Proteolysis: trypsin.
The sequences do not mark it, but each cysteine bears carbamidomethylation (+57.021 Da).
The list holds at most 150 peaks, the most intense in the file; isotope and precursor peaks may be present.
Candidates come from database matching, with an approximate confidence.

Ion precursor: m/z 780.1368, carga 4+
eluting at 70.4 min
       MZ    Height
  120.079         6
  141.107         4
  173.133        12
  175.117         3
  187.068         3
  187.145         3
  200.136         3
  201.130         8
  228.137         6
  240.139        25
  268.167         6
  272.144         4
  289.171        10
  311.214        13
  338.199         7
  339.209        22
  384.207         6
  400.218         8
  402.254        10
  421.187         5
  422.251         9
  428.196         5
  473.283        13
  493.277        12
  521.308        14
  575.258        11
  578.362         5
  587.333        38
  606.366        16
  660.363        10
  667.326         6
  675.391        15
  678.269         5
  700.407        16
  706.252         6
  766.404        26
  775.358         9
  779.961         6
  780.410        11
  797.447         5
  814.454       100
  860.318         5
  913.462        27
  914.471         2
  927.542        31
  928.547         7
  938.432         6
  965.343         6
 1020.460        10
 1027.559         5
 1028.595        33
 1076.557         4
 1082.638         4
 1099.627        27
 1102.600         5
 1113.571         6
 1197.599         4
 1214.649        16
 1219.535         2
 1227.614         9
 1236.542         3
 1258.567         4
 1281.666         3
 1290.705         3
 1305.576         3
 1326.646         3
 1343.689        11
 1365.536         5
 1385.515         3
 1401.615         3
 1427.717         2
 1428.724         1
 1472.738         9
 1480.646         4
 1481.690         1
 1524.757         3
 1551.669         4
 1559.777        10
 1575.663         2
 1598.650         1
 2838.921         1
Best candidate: TVPAAVPGICFLSGGMSEEDATLNLNAINR
Confidence: 0.99
Other possibilities: -
Modifications: only the fixed ones
Formula: C133H217N37O45S2
Error: -2.9 ppm
Precursor neutral mass: 3116.518 Da
Residues the ladder does not order: T1-V2, P3-C10, L12-G15
Marked peaks: 175.117 -> y_1; 289.171 -> y_2; 402.254 -> y_3; 473.283 -> y_4; 587.333 -> y_5; 700.407 -> y_6; 814.454 -> y_7; 927.542 -> y_8; 1028.595 -> y_9; 1099.627 -> y_10; 1214.649 -> y_11; 1343.689 -> y_12; 1472.738 -> y_13; 1559.777 -> y_14; 1076.557 -> y_20++; 201.130 -> b_2; 1113.571 -> b_11; 1427.717 -> b_15; 272.144 -> y_2-NH3; 797.447 -> y_7-NH3; 1082.638 -> y_10-NH3; 1197.599 -> y_11-NH3; 1326.646 -> y_12-NH3; 422.251 -> b_5-H2O; 521.308 -> b_6-H2O; 675.391 -> b_8-H2O; 173.133 -> a_2; 187.068 -> DA internal; 200.136 -> LN-CO internal; 228.137 -> LN internal; 240.139 -> PAA internal; 268.167 -> VPA internal; 339.209 -> VPAA internal; 400.218 -> ATLN internal; 421.187 -> ICF internal; 428.196 -> PGIC internal; 493.277 -> PAAVPG internal; 120.079 -> F immonium; 928.547 -> y_8 M+1; 1428.724 -> b_15 M+1